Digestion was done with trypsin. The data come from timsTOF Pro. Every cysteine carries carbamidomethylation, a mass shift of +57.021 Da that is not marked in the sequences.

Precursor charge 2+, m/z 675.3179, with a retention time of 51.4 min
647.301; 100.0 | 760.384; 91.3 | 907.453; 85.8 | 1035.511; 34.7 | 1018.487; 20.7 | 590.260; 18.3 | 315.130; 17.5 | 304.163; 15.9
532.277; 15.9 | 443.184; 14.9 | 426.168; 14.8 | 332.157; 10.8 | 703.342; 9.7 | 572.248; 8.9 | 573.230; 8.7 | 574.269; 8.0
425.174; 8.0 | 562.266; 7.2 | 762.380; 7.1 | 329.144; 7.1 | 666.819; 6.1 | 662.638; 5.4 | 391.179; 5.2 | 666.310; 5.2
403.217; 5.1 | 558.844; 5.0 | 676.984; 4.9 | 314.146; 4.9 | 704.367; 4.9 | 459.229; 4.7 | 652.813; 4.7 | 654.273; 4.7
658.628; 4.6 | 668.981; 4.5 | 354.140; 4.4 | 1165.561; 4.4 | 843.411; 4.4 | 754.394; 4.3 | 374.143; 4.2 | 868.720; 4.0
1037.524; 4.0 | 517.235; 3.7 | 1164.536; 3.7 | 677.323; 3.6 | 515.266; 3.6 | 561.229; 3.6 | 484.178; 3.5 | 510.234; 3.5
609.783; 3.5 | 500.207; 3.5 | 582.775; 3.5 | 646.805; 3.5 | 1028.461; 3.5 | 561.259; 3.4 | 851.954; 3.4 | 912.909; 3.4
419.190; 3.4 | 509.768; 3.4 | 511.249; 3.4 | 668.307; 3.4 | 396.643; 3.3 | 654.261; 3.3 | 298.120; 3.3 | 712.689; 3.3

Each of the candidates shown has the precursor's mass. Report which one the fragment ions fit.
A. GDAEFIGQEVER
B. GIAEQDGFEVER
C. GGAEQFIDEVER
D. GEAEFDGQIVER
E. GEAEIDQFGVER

Answer C: GGAEQFIDEVER. Matched b and y ions stand at 3 for A, 4 for B, 13 for C, 2 for D and 2 for E.

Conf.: near certain, 99%
Ions assigned:
y(2) +ER 304.163
y(4) +EV 532.277
y(5) +D 647.301
y(6) +I 760.384
y(7) +F 907.453
y(8) +Q 1035.511
y(9) +E 1164.536
y(9)++ 582.775
y(11)++ +GA 646.805
b(4) 315.130
b(5) +Q 443.184
b(6) +F 590.260
b(7) +I 703.342
y(8)-NH3 1018.487
y(9)-NH3++ 574.269
y(10)-NH3++ 609.783
b(5)-H2O 425.174
b(5)-NH3 426.168
b(6)-H2O 572.248
b(6)-NH3 573.230
b(10)-H2O 1028.461
a(6) 562.266
p-H2O++ 666.310
p-NH3++ 666.819
int. AEQ 329.144